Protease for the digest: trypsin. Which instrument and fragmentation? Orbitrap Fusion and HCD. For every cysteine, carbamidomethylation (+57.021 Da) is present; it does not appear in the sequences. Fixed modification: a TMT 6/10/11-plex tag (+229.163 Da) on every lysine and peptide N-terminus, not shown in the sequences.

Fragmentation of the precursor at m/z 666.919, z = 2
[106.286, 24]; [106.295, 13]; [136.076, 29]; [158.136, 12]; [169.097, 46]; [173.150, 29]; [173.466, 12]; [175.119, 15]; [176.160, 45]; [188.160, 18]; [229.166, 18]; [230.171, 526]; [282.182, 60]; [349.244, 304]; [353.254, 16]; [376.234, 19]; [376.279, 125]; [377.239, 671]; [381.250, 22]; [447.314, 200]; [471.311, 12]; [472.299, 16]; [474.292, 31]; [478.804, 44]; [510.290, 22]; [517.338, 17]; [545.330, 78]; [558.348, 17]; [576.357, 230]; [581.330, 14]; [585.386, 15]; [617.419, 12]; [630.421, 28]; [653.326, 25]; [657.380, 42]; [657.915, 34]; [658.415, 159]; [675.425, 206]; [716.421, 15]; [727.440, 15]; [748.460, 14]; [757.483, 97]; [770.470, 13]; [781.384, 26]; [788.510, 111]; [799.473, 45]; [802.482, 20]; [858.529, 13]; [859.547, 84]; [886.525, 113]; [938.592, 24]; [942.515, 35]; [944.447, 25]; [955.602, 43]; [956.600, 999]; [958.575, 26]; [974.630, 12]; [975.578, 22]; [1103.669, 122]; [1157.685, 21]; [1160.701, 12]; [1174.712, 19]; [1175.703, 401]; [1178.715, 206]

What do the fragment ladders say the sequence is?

The precursor appears at m/z 666.919 with charge 2+; its neutral mass is 1331.823 Da.

y ions in order from the C-terminus, measured from water plus a proton (19.018):
y1 376.279: +357.261 = K(+229.16)
y2 447.314: +71.035 = A
y3 576.357: +129.043 = E
y4 675.425: +99.068 = V
y5 788.510: +113.085 = L/I
y6 859.547: +71.037 = A
y7 956.600: +97.053 = P
Mass difference, last y ion to MH+: 376.23 = F with the terminal +229.16

b series, reading in from the N-terminus, initial value a proton (1.007):
b1 377.239: +376.232 = F with the terminal +229.16
b2 474.292: +97.053 = P
b3 545.330: +71.038 = A
b4 658.415: +113.085 = L/I
b5 757.483: +99.068 = V
b6 886.525: +129.042 = E
(MH+ - H2O) less the final b ion: 428.30 = a gap (could be A + K(+229.16), in either order)

The peptide in the match is FPALVEAK, at 1331.822 Da by calculation. The mass differences alone cannot distinguish L from I.

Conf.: 99%
Interpreted peaks:
* 956.60 = y7
* 377.24 = b1
* 230.17 = cleaved tag
* 349.24 = a1
* 576.36 = y3
* 675.43 = y4
* 447.31 = y2
* 658.42 = b4
* 376.28 = y1
* 886.53 = b6
* 788.51 = y5
* 757.48 = b5
* 859.55 = y6
* 545.33 = b3
* 282.18 = internal PAL
* 169.10 = internal PA
* 478.80 = y7^2
* 657.92 = precursor-H2O^2
* 474.29 = b2
* 630.42 = a4
* 938.59 = y7-H2O
* 510.29 = internal PALVE
* 381.25 = internal PALV
* 517.34 = a3
* 558.35 = y3-H2O
* 581.33 = internal PALVEA
* 858.53 = a6